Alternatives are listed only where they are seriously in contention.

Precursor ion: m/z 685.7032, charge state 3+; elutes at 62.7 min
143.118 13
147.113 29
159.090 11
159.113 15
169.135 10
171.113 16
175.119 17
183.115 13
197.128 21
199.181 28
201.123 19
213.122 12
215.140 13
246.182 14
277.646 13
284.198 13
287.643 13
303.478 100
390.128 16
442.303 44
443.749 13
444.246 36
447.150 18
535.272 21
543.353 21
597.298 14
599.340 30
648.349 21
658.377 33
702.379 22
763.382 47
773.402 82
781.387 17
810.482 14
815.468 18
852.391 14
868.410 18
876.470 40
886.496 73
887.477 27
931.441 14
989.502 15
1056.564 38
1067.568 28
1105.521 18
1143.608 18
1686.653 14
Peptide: IGDVDGIESLGLLDDTPVVK
Match confidence: highly likely, 90%
Modifications: none
Elemental formula: C90H151N21O33
Calculated mass: 2054.0783 Da
Intensity explained: 35%
Bond coverage: 8 of 19
Order taken from the database: I1-G2, D3-L12, P17-V18
Interpreted peaks: 147.113 -> y1; 246.182 -> y2; 442.303 -> y4; 543.353 -> y5; 658.377 -> y6; 773.402 -> y7; 886.496 -> y8; 443.749 -> y8^2+; 171.113 -> b2; 876.470 -> y17-H2O^2+; 868.410 -> b9-H2O; 143.118 -> a2; 284.198 -> int(LGL)

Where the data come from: Material from Drosophila melanogaster was analysed. Experimental condition: material: cultured cells; medium: Schneider's Drosophila medium; time: 48 h. Protease used: trypsin. Fragmentation: HCD; instrument: Q Exactive HF.